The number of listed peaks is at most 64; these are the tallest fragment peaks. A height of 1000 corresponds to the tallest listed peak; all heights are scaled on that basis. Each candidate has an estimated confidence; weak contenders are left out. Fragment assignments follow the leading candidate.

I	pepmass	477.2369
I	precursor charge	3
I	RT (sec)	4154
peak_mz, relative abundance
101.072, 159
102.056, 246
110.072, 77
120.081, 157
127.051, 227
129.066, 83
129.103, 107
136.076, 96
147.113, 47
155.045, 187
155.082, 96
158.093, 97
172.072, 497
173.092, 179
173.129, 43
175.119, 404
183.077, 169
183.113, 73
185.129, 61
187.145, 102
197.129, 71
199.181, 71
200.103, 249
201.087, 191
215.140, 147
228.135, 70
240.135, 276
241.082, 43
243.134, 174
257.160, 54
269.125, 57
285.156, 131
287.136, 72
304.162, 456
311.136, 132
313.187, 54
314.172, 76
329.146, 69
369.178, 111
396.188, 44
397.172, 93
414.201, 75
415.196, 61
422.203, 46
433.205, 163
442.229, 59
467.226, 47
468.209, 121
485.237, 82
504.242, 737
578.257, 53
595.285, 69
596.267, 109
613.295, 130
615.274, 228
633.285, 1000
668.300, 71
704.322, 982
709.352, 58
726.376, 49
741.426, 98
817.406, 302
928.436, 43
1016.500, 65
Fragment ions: immonium Q = 101.072; immonium E = 102.056; b2-NH3 = 155.045; y1-NH3 = 158.093; b2 = 172.072; internal-EA-CO = 173.092; y1 = 175.119; internal-EA-H2O = 183.077; internal-IA = 185.129; internal-AQ = 200.103; internal-EA = 201.087; internal-LE-CO = 215.140; internal-NL = 228.135; internal-LE = 243.134; a3 = 257.160; b3 = 285.156; y2-NH3 = 287.136; y2 = 304.162; internal-EAQ-H2O = 311.136; internal-AQI = 313.187; internal-LEA = 314.172; internal-EAQ = 329.146; b4-H2O = 396.188; b4-NH3 = 397.172; b4 = 414.201; y3-H2O = 415.196; y3 = 433.205; internal-LEAQ = 442.229; b5-H2O = 467.226; b5-NH3 = 468.209; b5 = 485.237; y4 = 504.242; b6-H2O = 595.285; b6-NH3 = 596.267; b6 = 613.295; y5-H2O = 615.274; y5 = 633.285; y6 = 704.322; b7-NH3 = 709.352; b7 = 726.376; y7 = 817.406; y8-NH3 = 928.436; y9 = 1016.500
Best hit: GNLEAQIAEAEER
Estimated probability: 99%
Other candidates: -
Mods: none
Chemical formula: C58H96N18O24
Mass error: +3.1 ppm
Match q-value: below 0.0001
From protein: Keratin 5 (krt5, A0A8P4GLL7)
Position in protein: 401-413
Observed mass: 1428.689 Da

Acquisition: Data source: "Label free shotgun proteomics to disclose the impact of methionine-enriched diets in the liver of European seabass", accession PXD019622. Sample origin: Dicentrarchus labrax. Recorded for this sample: material: liver; time: 85 days of feeding. Digest: trypsin. These spectra were measured on Q Exactive.